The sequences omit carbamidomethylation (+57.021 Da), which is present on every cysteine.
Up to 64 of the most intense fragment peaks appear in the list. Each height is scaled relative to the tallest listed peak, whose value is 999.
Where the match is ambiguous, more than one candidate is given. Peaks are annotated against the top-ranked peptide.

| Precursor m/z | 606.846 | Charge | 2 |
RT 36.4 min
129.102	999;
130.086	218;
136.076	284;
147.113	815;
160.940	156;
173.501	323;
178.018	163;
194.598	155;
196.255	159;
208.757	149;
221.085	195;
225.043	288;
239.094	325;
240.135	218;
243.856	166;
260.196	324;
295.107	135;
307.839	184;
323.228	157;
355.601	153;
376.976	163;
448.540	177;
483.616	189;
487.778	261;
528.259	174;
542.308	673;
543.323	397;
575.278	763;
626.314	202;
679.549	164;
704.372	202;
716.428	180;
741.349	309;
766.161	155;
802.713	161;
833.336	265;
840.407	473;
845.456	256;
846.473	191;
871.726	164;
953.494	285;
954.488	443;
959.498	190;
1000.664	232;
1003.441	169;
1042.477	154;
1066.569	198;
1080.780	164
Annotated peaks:
- 129.102: y1-H2O
- 130.086: y1-NH3
- 147.113: y1
- 240.135: b2
- 260.196: y2
- 626.314: b5
- 716.428: y6
- 741.349: b6
- 840.407: b7
- 845.456: y7
- 953.494: b8
- 1066.569: b9
Putative IDs:
- (-17.03)-QKKEEDVIIK (very strong)
Calculated monoisotopic mass: 1211.6762 Da | Protein match: Solute carrier family 22 (organic cation transporter), member 26 (Slc22a26, Q91WJ2) | Location: 539-548 | Neutral mass: 1211.677 Da | Order taken from the database: Q1-K2

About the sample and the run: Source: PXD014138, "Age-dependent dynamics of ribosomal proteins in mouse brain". The sample comes from Mus musculus. Sample details: strain: CD-1 IGS. The protease used was trypsin. MS instrument: Orbitrap Fusion.